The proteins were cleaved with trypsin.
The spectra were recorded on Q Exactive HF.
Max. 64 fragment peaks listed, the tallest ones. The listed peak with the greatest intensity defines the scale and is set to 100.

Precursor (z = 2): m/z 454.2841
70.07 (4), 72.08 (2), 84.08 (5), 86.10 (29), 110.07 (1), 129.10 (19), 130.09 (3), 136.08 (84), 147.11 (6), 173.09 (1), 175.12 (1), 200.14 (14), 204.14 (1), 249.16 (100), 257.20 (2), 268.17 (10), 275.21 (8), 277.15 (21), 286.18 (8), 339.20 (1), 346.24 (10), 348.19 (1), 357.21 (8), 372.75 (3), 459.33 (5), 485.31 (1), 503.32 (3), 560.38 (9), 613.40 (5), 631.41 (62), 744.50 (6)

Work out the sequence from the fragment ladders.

The precursor m/z of 454.2841 at charge 2+ translates to a neutral mass of 906.554 Da.

With water plus a proton (19.018) as the starting point, the y ladder from the C-terminus reads:
y1 147.11: +128.09 = K
y2 275.21: +128.10 = K
y3 346.24: +71.03 = A
y4 459.33: +113.09 = L/I
y5 560.38: +101.05 = T
y6 631.41: +71.03 = A
y7 744.50: +113.09 = L/I
Intact peptide (MH+) less the final y ion: 163.06 = Y

b ions read from the N-terminal end; the starting point is a proton (1.007):
b2 277.15: +276.14 = maybe L/I + Y; order not shown
b3 348.19: +71.04 = A

The peptide in the match is YIATIAKK, at 906.554 Da by calculation. Note that the steps do not separate L from I.

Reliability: high, 99%
Annotated peaks:
mz,ion
84.08,K-NH3 immonium
86.10,L/I immonium
129.10,y1-H2O
130.09,y1-NH3
136.08,Y immonium
147.11,y1
173.09,int(AT)
200.14,int(AK)
249.16,a2
257.20,y2-H2O
268.17,int(IAT-H2O)
275.21,y2
277.15,b2
286.18,int(IAT)
346.24,y3
348.19,b3
357.21,int(ATIA)
372.75,y7++
459.33,y4
560.38,y5
613.40,y6-H2O
631.41,y6
744.50,y7